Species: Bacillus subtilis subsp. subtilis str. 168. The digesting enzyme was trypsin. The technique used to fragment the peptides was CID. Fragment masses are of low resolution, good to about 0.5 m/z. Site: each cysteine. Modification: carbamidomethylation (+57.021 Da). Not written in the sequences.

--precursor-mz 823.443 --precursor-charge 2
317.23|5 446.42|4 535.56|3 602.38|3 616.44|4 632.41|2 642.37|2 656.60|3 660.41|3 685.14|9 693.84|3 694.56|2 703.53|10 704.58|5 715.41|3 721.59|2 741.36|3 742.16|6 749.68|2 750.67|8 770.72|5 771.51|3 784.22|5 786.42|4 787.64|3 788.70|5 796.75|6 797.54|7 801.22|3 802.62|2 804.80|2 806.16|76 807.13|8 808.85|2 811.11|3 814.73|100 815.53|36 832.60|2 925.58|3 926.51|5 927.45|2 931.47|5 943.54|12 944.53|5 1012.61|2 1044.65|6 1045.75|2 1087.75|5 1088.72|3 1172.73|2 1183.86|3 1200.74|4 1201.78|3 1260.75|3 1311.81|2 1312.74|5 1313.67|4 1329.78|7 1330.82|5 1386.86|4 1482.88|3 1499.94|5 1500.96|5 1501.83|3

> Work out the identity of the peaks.
317.23 = y3; 446.42 = y4; 616.44 = y6; 703.53 = y7; 832.60 = y8; 931.47 = y9; 1044.65 = y10; 1260.75 = y12; 602.38 = b5; 715.41 = b6; 943.54 = b8; 1087.75 = b10; 1200.74 = b11; 1329.78 = b12; 1386.86 = b13; 797.54 = b7-NH3; 925.58 = b8-H2O; 926.51 = b8-NH3; 1012.61 = b9-H2O; 1311.81 = b12-H2O; 1312.74 = b12-NH3; 685.14 = b13-H2O++; 1482.88 = b14-NH3; 1172.73 = a11; 814.73 = precursor-H2O++; 704.58 = y7 M+1; 927.45 = b8-NH3 M+1; 944.53 = b8 M+1; 1045.75 = y10 M+1; 1088.72 = b10 M+1; 1201.78 = b11 M+1; 1313.67 = b12-NH3 M+1; 1330.82 = b12 M+1

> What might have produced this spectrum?
#1 QTRSELVESGIEGLK | 99%

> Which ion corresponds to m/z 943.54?
Identity of m/z 943.54: b8 - the first 8 residues (QTRSELVE), charge 1+.